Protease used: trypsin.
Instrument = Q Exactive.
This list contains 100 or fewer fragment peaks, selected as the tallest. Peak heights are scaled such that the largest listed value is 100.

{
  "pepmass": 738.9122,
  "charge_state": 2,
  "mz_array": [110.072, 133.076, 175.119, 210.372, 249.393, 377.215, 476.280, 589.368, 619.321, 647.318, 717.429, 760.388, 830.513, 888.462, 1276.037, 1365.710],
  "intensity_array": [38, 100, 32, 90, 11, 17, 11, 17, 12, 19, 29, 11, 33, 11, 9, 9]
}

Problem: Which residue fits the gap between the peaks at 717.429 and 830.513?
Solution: The spacing comes out at 113.084. That corresponds to leucine or isoleucine (L/I), residue mass 113.084.

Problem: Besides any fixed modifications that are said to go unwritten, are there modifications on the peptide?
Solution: Yes. Mods: cyclisation to pyroglutamate on the N-terminus.

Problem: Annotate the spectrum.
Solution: 110.072 = immonium H, 175.119 = y1, 377.215 = y3, 476.280 = y4, 589.368 = y5, 619.321 = a6, 647.318 = b6, 717.429 = y6, 760.388 = b7, 830.513 = y7, 888.462 = b8

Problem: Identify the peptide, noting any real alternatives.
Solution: [Gln->pyro-Glu]-QLLGDHLQIVTTR
Estimated probability: 99%

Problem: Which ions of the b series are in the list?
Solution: b6, b7 and b8.

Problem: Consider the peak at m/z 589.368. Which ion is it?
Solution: m/z 589.368 represents y5, namely the last 5 residues (IVTTR), charge 1+.

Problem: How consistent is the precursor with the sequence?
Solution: The m/z calculates to 738.9121, so the error is +0.1 ppm.